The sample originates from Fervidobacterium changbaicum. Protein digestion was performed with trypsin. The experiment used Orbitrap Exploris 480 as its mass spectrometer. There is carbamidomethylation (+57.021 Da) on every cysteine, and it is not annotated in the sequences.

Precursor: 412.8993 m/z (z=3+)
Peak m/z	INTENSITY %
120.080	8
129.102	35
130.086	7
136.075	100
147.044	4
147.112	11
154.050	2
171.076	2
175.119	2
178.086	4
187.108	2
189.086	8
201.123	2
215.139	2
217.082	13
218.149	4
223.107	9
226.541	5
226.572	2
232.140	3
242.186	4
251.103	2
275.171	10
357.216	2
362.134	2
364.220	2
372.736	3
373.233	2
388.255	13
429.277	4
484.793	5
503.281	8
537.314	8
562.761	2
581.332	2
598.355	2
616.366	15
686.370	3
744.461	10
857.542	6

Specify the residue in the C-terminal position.
Lysine [K].

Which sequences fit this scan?
#1 YSELKIDIGAK (prob. 99%)

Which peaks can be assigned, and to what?
147.11: y1 | 218.15: y2 | 275.17: y3 | 388.26: y4 | 503.28: y5 | 616.37: y6 | 744.46: y7 | 372.74: y7^2+ | 857.54: y8 | 429.28: y8^2+ | 537.31: y10^2+ | 251.10: b2 | 129.10: y1-18 | 130.09: y1-17 | 201.12: y2-17 | 598.36: y6-18 | 364.22: y7-17^2+ | 484.79: y9-18^2+ | 362.13: b3-18 | 223.11: a2 | 189.09: int SE-28 | 217.08: int SE | 242.19: int LK | 357.22: int KID | 136.08: imm. Y

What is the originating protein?
M42 family peptidase (CBS1_04250, A0ABX5QRI4), residues 125 to 135.